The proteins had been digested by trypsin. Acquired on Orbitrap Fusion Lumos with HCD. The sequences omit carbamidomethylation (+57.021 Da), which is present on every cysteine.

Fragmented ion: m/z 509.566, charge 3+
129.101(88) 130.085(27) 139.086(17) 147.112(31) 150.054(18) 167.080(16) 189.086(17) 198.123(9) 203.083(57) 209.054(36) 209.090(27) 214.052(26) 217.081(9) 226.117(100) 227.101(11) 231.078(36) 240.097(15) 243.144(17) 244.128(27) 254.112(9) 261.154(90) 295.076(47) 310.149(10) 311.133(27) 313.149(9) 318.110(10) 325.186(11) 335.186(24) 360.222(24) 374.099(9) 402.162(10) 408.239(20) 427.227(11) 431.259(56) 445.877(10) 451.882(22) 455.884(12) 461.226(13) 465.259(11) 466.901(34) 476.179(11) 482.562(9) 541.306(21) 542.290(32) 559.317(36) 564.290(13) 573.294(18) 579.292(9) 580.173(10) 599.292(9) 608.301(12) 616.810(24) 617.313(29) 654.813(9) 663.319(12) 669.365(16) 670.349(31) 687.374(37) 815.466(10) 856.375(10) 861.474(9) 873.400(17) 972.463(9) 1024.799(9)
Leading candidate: M(+15.99)M(+15.99)SESNKQQAVNK 0.99
Formula: C59H103N19O24S2
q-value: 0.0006
Neutral mass: 1525.676 Da
Matched peaks:
129.101(88)[y1-H2O] 130.085(27)[y1-NH3] 139.086(17)[none] 147.112(31)[y1] 150.054(18)[none] 167.080(16)[none] 189.086(17)[none] 198.123(9)[none] 203.083(57)[none] 209.054(36)[none] 209.090(27)[none] 214.052(26)[none] 217.081(9)[none] 226.117(100)[none] 227.101(11)[none] 231.078(36)[b2-CH4SO] 240.097(15)[none] 243.144(17)[y2-H2O] 244.128(27)[y2-NH3] 254.112(9)[none] 261.154(90)[y2] 295.076(47)[b2] 310.149(10)[none] 311.133(27)[none] 313.149(9)[none] 318.110(10)[b3-CH4SO] 325.186(11)[none] 335.186(24)[none] 360.222(24)[y3] 374.099(9)[none] 402.162(10)[none] 408.239(20)[y7++] 427.227(11)[int QQAV] 431.259(56)[y4] 445.877(10)[none] 451.882(22)[none] 455.884(12)[none] 461.226(13)[none] 465.259(11)[y8++] 466.901(34)[none] 476.179(11)[b8-NH3++] 482.562(9)[none] 541.306(21)[none] 542.290(32)[y5-NH3] 559.317(36)[y5] 564.290(13)[y10-H2O++] 573.294(18)[y10++] 579.292(9)[none] 580.173(10)[b5-H2O] 599.292(9)[none] 608.301(12)[y11-NH3++] 616.810(24)[y11++] 617.313(29)[y11++ 13C] 654.813(9)[none] 663.319(12)[none] 669.365(16)[none] 670.349(31)[y6-NH3] 687.374(37)[y6] 815.466(10)[y7] 856.375(10)[none] 861.474(9)[none] 873.400(17)[none] 972.463(9)[none] 1024.799(9)[none]